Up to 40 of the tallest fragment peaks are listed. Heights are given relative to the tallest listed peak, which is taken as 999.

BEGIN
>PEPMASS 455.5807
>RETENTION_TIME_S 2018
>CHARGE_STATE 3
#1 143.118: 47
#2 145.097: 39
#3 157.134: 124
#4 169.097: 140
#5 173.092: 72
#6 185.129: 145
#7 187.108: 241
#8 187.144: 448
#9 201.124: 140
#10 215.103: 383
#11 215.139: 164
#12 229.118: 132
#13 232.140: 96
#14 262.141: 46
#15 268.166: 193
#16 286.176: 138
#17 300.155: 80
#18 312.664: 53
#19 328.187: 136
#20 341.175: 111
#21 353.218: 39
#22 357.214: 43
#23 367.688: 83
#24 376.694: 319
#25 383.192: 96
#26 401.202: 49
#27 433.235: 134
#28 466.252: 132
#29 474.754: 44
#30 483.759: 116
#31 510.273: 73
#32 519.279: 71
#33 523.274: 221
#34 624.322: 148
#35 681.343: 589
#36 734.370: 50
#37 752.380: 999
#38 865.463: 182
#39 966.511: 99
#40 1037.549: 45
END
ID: VDLATIAGTGPHGR
Estimated confidence: secure, 99%
Formula: C58H97N19O19 | Calculated monoisotopic mass: 1363.7208 Da | Precursor mass error: -0.4 ppm | Intensity explained: 95% | Protein match: Dihydrolipoamide acetyltransferase component of pyruvate dehydrogenase complex (odhB, P74510)
Interpreted peaks: 232.140 (y2+); 466.252 (y4+); 523.274 (y5+); 262.141 (y5++); 624.322 (y6+); 312.664 (y6++); 681.343 (y7+); 341.175 (y7++); 752.380 (y8+); 376.694 (y8++); 865.463 (y9+); 433.235 (y9++); 966.511 (y10+); 483.759 (y10++); 1037.549 (y11+); 519.279 (y11++); 215.103 (b2+); 328.187 (b3+); 734.370 (y8-H2O+); 367.688 (y8-H2O++); 474.754 (y10-H2O++); 510.273 (y11-H2O++); 187.108 (a2+); 145.097 (int AT-CO); 157.134 (int LA-CO); 173.092 (int AT); 185.129 (int LA); 187.144 (int TI-CO); 201.124 (int DL-CO); 215.139 (int TI); 229.118 (int DL); 268.166 (int LAT-H2O); 286.176 (int LAT); 300.155 (int DLA); 357.214 (int ATIA); 401.202 (int DLAT)

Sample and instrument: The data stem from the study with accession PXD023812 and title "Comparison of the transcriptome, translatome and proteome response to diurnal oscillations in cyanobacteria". Source species: Synechocystis sp. PCC 6803 substr. GT-I. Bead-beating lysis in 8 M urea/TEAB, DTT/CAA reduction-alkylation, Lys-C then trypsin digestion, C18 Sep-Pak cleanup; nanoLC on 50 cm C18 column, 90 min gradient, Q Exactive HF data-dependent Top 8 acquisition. Experimental condition: strain: PCC 6803 substrain GT-I; material: cells; medium: BG-11; setting: turbidostat photobioreactor, artificial day-night light regime, 7% CO2. The peptides come from proteins digested with trypsin. Spectra were acquired by HCD fragmentation; the instrument was Q Exactive HF.